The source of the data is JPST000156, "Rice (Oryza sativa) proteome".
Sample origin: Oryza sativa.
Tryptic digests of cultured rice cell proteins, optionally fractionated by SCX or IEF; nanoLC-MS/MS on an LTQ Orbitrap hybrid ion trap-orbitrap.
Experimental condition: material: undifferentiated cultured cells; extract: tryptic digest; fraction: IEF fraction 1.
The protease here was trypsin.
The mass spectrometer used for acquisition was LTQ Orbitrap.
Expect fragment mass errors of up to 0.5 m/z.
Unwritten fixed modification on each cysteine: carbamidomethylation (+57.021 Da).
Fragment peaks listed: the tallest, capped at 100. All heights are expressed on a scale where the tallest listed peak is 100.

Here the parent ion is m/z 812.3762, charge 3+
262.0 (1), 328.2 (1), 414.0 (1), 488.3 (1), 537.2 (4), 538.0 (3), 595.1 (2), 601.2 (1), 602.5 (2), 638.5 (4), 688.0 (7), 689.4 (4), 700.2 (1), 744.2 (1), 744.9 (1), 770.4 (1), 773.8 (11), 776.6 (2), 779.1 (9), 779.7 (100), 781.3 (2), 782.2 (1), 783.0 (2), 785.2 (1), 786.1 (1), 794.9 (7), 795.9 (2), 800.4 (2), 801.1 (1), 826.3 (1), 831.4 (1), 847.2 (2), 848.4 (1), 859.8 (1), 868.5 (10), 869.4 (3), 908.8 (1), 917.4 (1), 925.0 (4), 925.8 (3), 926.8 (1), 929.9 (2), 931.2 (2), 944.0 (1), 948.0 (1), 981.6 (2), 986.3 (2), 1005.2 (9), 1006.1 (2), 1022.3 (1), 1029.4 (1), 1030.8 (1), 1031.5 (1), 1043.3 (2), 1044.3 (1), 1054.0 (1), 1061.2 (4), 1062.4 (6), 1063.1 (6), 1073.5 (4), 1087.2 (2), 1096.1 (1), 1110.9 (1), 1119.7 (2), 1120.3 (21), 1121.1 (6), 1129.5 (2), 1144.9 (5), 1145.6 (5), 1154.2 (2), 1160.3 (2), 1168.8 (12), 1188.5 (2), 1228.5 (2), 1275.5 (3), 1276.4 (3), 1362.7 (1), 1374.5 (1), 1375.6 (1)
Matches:
* VPDDCLFTIVSDSCHSGGLLDK 0.99
Modified residues: only the fixed ones; Molecular formula: C103H163N27O37S2; Mass error: -3.2 ppm; Share of listed intensity explained: 65%; Bond coverage: 12 of 21; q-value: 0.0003; Taxon: Oryza sativa; Precursor neutral mass: 2434.107 Da
Marked peaks:
537.2,y10^2+
638.5,y12^2+
688.0,y13^2+
689.4,y7
773.8,y21-H2O^3+ or y21-NH3^3+
779.7,y21^3+
794.9,y15^2+
868.5,y16^2+
925.0,y17^2+
1005.2,y18^2+
1062.4,y19^2+
1073.5,y10
1120.3,y20^2+
1144.9,b21^2+
1168.8,y21^2+
1275.5,y12
1276.4,y12 M+1